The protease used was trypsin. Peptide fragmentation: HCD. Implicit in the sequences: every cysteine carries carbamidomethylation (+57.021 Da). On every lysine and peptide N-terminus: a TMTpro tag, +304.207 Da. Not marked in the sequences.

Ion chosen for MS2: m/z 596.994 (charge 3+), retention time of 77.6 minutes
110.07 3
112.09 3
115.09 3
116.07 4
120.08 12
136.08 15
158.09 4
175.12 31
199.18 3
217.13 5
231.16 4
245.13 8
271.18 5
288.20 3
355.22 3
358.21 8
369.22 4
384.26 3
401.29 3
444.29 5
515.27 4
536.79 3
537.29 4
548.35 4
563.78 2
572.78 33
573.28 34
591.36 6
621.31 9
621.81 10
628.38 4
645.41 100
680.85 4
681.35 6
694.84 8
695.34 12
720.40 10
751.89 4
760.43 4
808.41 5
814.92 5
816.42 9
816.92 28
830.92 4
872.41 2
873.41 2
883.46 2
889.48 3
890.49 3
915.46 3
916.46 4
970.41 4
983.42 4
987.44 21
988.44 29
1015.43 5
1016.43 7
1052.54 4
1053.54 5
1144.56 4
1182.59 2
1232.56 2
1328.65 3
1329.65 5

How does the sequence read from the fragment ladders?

The precursor at m/z 596.994, charge 3+, has a neutral mass of 1787.960 Da.

y-ion ladder, read starting at the C-terminus, from H2O plus a proton (19.018):
y1 175.12: +156.10 = R
y2 288.20: +113.08 = L/I
y3 401.29: +113.09 = L/I
y4 548.35: +147.06 = F
y5 645.41: +97.06 = P
y6 760.43: +115.02 = D
y7 889.48: +129.05 = E
y8 1052.54: +163.06 = Y
y10 1328.65: +276.11 = tentatively E + F, order unknown
MH+ minus the last y ion: 460.32 = R with the terminal +304.21

Result: R<gap 276.11>YEDPFLLR, incomplete where a mass is shown. L = Leu or Ile.

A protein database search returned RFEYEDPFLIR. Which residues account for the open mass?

276.11: FE, 276.111 by calculation
The whole peptide comes to 1787.953 Da, against 1787.960 measured.

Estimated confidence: firm
Ion assignments: 175.12 = y1; 288.20 = y2; 401.29 = y3; 548.35 = y4; 645.41 = y5; 760.43 = y6; 889.48 = y7; 1052.54 = y8; 1328.65 = y10; 231.16 = b1++; 369.22 = b3++; 515.27 = b5++; 1144.56 = b6; 572.78 = b6++; 621.31 = b7++; 694.84 = b8++; 158.09 = y1-NH3; 271.18 = y2-NH3; 384.26 = y3-NH3; 628.38 = y5-NH3; 591.36 = b2-NH3; 720.40 = b3-NH3; 883.46 = b4-NH3; 563.78 = b6-H2O++; 217.13 = internal-PF-CO; 245.13 = internal-PF; 358.21 = internal-PFL; 112.09 = imm. R-NH3; 120.08 = imm. F; 136.08 = imm. Y; 573.28 = b6++ M+1; 621.81 = b7++ M+1; 695.34 = b8++ M+1; 890.49 = y7 M+1; 1053.54 = y8 M+1